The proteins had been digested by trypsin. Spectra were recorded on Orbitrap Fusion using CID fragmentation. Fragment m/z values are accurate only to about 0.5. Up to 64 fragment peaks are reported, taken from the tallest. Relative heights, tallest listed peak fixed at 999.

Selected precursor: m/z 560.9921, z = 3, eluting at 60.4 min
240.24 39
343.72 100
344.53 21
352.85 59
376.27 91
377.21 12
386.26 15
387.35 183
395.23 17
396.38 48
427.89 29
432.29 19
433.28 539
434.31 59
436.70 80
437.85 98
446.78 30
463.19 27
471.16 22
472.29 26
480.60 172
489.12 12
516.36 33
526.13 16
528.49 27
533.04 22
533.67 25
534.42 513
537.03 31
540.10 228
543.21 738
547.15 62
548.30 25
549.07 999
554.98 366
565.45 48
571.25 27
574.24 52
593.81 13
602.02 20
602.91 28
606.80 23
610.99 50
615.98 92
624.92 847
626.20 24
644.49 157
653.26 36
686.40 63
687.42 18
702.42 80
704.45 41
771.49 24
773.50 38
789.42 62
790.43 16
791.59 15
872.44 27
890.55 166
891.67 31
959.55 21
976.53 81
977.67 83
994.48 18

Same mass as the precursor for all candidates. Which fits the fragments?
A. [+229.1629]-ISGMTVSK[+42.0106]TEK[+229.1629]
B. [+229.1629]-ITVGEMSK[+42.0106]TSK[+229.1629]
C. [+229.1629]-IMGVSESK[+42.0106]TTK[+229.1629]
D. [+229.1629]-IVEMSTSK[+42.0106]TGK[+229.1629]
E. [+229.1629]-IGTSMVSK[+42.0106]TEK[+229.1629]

Answer: D
How many b and y ions match? 6 for A, 5 for B, 5 for C, 17 for D and 6 for E.

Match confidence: 0.99
Marked peaks: y4++ (352.85) | y1+ (376.27) | y1+ 13C (377.21) | y5-H2O++ (387.35) | y5++ (396.38) | y2+ (433.28) | y2+ 13C (434.31) | b6-H2O++ (436.70) | y6-H2O++ (437.85) | y6++ (446.78) | y3-H2O+ (516.36) | y3+ (534.42) | prec-H2O+++ (554.98) | b9-H2O++ (615.98) | b9++ (624.92) | b10-H2O++ (644.49) | b4+ (702.42) | y4+ (704.45) | b5-H2O+ (771.49) | y5-H2O+ (773.50) | b5+ (789.42) | b5+ 13C (790.43) | b6+ (890.55) | b6+ 13C (891.67) | b7-H2O+ (959.55) | b7+ (977.67)